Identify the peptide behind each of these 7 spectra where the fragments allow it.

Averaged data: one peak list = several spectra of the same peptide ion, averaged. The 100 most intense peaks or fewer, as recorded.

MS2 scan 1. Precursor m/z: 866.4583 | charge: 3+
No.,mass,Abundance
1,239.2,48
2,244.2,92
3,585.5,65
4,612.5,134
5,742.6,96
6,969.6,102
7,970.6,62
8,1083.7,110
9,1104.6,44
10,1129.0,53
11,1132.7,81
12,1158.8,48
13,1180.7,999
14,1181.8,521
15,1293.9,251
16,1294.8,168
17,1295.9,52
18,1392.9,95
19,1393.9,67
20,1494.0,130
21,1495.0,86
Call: VALGSSGNGDM(ox)VTVLPNEVEVIRPK (prob. 0.90)
Calculated mass: 2596.3531 Da | Order not fixed by the main ion series: V1-G4, S5-V12, E18-E20, V21-R23, P24-K25
Peak identities: {"244.2": "y2", "612.5": "y5", "969.6": "y8", "970.6": "y8+i", "1083.7": "y9", "1104.6": "b12", "1129.0": "y21^2", "1180.7": "y10", "1181.8": "y10+i", "1293.9": "y11", "1294.8": "y11+i", "1392.9": "y12", "1393.9": "y12+i", "1494.0": "y13", "1495.0": "y13+i"}

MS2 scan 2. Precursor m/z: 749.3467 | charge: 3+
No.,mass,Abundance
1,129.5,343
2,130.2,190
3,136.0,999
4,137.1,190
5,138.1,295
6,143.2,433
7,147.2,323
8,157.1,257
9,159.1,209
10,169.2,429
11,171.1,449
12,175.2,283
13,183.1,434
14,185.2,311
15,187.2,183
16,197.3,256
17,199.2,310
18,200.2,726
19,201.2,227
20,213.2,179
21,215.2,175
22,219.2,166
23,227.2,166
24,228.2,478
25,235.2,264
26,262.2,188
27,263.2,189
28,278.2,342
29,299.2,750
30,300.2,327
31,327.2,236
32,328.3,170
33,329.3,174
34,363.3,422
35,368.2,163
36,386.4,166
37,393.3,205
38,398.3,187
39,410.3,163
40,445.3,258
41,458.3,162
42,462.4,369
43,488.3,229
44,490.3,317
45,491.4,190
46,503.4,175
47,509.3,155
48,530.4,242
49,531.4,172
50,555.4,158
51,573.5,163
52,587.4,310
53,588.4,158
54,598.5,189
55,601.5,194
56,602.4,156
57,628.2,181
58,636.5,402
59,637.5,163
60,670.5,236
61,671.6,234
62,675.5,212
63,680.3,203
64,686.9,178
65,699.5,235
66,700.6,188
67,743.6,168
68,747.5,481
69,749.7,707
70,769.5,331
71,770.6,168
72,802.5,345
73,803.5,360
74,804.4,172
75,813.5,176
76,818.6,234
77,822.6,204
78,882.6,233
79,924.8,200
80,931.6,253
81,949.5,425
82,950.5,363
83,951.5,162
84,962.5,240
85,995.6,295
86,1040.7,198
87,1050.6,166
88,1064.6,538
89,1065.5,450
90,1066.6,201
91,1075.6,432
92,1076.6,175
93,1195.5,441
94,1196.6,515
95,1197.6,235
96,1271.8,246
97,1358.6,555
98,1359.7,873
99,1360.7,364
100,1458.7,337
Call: VAQVYGGLVYMDFSQ(deam)GHMDK (prob. 0.99)
Calculated mass: 2245.0184 Da | Order not fixed by the main ion series: V1-A2, Y5-G7, S14-Q15
Peak identities: {"130.2": "y1-NH3", "136.0": "immonium Y", "143.2": "a2", "147.2": "y1", "171.1": "b2", "197.3": "y3^2", "262.2": "y2", "299.2": "b3", "393.3": "y3", "398.3": "b4", "530.4": "y4", "587.4": "y5", "588.4": "y5+i", "675.5": "b7", "680.3": "y11^2", "743.6": "precursor-H2O^3", "803.5": "y7", "804.4": "y7+i", "950.5": "y8", "951.5": "y8+i", "1050.6": "b10 or b19^2", "1065.5": "y9", "1066.6": "y9+i", "1196.6": "y10", "1197.6": "y10+i", "1359.7": "y11", "1360.7": "y11+i", "1458.7": "y12"}

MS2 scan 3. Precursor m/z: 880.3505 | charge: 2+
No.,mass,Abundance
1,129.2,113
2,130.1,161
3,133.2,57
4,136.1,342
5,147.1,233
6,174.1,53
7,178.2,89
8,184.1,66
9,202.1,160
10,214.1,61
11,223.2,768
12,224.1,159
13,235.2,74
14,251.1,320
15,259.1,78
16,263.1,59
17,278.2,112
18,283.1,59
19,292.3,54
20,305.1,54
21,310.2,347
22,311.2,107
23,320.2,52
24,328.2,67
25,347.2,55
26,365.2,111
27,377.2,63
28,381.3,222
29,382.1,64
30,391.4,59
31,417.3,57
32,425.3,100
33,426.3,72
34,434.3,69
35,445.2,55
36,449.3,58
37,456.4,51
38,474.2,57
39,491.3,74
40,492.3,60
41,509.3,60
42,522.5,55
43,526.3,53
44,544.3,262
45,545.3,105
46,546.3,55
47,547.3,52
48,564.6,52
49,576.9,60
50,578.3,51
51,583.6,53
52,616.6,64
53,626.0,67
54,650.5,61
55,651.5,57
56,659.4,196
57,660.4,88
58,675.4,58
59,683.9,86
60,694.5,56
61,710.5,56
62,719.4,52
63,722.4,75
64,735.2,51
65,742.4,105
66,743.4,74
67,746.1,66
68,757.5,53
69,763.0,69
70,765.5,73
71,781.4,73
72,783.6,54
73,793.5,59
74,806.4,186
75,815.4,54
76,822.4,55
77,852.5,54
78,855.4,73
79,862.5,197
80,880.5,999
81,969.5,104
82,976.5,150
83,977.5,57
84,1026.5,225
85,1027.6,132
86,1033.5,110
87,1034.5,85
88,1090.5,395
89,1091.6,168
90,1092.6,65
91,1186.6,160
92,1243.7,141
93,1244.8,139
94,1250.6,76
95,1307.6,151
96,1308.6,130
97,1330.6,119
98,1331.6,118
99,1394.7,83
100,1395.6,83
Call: SYN(deam)SGC(cam)GGGLM(ox)DYAYK (prob. 0.99)
Calculated mass: 1758.6865 Da | Order not fixed by the main ion series: S1-Y2, G9-L10
Peak identities: {"129.2": "y1-H2O", "136.1": "immonium Y", "147.1": "y1", "223.2": "a2", "251.1": "b2", "292.3": "y2-H2O", "310.2": "y2", "381.3": "y3", "382.1": "y3+i", "425.3": "a4", "526.3": "y4-H2O", "544.3": "y4", "545.3": "y4+i", "626.0": "y11^2", "659.4": "y5", "660.4": "y5+i", "806.4": "y6", "976.5": "y8", "977.5": "y8+i", "1033.5": "y9", "1034.5": "y9+i", "1090.5": "y10", "1091.6": "y10+i", "1250.6": "y11", "1307.6": "y12", "1308.6": "y12+i", "1394.7": "y13", "1395.6": "y13+i"}

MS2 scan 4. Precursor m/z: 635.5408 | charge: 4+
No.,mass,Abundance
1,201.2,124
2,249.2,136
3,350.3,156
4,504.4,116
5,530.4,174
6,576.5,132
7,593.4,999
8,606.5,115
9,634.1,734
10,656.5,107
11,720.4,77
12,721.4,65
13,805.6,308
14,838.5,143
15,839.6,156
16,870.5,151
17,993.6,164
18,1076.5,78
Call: VLHFHNNMTGDEGAM(ox)YIAEM(ox)VK (prob. 0.60) / VLHFHNNM(ox)TGDEGAMYIAEM(ox)VK (prob. 0.25) / VLHFHNNM(ox)TGDEGAM(ox)YIAEMVK (prob. 0.05)
Peak identities (best match): {"249.2": "b4^2", "350.3": "b3", "504.4": "y4-H2O", "576.5": "b10^2 or y5-NH3", "593.4": "y5", "606.5": "a5 or b16-NH3^3", "720.4": "a6", "839.6": "y15^2", "993.6": "b8", "1076.5": "b9-H2O"}

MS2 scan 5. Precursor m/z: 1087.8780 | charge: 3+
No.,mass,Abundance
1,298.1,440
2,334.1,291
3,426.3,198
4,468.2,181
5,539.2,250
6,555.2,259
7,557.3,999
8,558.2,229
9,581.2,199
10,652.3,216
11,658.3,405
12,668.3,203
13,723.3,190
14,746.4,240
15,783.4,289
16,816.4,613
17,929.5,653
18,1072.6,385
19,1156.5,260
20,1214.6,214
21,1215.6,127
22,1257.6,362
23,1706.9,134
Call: SPIQELDGLNFM(ox)EDSAGALTNLLASTPAEIK (prob. 0.90)
Calculated mass: 3260.6122 Da | Order not fixed by the main ion series: S1-I3, G8-F11, M12-L19, N21-L22, A24-S25, P27-K31
Peak identities: {"298.1": "b3", "426.3": "b4", "539.2": "y5-H2O", "555.2": "b5", "557.3": "y5", "558.2": "y5+i", "658.3": "y6", "668.3": "b6", "783.4": "b7", "816.4": "y8", "929.5": "y9", "1156.5": "y11", "1214.6": "b11", "1215.6": "b11+i", "1257.6": "y12"}

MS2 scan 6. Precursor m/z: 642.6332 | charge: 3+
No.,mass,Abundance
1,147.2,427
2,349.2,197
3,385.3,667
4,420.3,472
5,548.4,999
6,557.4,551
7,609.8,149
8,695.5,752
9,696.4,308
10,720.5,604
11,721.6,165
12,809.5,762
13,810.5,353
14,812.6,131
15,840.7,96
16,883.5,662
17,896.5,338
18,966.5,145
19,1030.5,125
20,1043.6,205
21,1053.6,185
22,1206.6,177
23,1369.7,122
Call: RLDYFNSM(ox)YYHATTK (prob. 0.99)
Calculated mass: 1924.8778 Da | Order not fixed by the main ion series: R1-D3
Peak identities: {"147.2": "y1", "349.2": "y3", "385.3": "b3", "420.3": "y4", "548.4": "b4", "557.4": "y5", "695.5": "b5", "696.4": "b5+i", "720.5": "y6", "721.6": "y6+i", "809.5": "b6", "810.5": "b6+i", "883.5": "y7", "896.5": "b7", "1030.5": "y8", "1043.6": "b8", "1206.6": "b9", "1369.7": "b10"}

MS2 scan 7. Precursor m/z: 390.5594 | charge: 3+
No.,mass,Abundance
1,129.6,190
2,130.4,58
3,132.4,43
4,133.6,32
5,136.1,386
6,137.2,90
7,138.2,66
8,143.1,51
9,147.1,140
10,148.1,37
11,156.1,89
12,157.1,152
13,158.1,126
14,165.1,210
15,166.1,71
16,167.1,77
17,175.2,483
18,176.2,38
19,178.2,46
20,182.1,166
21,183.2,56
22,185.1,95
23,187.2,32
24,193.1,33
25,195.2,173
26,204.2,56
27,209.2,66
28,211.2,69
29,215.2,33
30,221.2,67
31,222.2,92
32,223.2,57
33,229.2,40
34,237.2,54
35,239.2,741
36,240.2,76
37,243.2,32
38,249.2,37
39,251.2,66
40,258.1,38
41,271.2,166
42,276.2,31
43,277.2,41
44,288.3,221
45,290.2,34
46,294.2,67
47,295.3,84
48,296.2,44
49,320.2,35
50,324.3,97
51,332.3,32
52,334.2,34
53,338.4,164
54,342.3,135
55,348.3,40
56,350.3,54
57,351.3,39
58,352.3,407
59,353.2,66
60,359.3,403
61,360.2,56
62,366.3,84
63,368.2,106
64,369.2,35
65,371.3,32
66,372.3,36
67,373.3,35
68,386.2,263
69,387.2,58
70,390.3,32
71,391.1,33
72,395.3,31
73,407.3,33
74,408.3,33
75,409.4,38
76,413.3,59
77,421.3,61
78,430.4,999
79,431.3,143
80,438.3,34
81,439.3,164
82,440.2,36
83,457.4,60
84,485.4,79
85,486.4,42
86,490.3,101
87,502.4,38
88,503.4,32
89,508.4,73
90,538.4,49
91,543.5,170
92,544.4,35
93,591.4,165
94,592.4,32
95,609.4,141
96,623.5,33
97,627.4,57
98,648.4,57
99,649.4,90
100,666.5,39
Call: THISSTLAALR (prob. 0.99)
Calculated mass: 1168.6564 Da | Order not fixed by the main ion series: T1-H2, S5-T6
Peak identities: {"157.1": "y1-H2O", "175.2": "y1", "239.2": "b2", "271.2": "y2-NH3", "288.3": "y2", "324.3": "a3", "342.3": "y3-NH3", "352.3": "b3", "353.2": "b3+i", "359.3": "y3", "360.2": "y3+i", "366.3": "y7^2", "430.4": "y4", "431.3": "y4+i", "439.3": "b4", "440.2": "b4+i", "543.5": "y5", "544.4": "y5+i", "609.4": "b6-H2O"}

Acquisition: The sample originates from Zea mays. MS2 fragmentation method: HCD. Expect fragment mass errors of up to 0.5 m/z.